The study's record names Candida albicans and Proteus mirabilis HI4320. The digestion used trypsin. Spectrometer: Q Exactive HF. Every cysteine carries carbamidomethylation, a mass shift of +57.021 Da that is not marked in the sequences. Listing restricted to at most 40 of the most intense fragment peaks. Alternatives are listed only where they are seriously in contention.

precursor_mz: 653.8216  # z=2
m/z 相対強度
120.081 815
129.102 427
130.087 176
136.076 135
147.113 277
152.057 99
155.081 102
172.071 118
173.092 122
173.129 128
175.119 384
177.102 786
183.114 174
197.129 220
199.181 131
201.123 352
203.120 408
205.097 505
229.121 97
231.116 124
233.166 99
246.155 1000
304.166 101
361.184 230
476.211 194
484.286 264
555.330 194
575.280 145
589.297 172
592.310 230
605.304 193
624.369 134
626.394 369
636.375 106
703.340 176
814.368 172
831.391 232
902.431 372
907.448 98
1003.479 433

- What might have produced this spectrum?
  1) GFVTAQQVDDAR (prob. 0.99)

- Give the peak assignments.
  120.081 -> Imm-F; 155.081 -> int. TA-H2O; 173.092 -> int. TA; 173.129 -> int. VT-CO; 175.119 -> y1; 177.102 -> a2; 183.114 -> int. VT-H2O; 201.123 -> int. VT; 205.097 -> b2; 246.155 -> y2; 304.166 -> b3; 361.184 -> y3; 476.211 -> y4; 575.280 -> y5; 703.340 -> y6; 814.368 -> y7-NH3; 831.391 -> y7; 902.431 -> y8; 1003.479 -> y9

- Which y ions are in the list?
  y1, y2, y3, y4, y5, y6, y7, y8 and y9.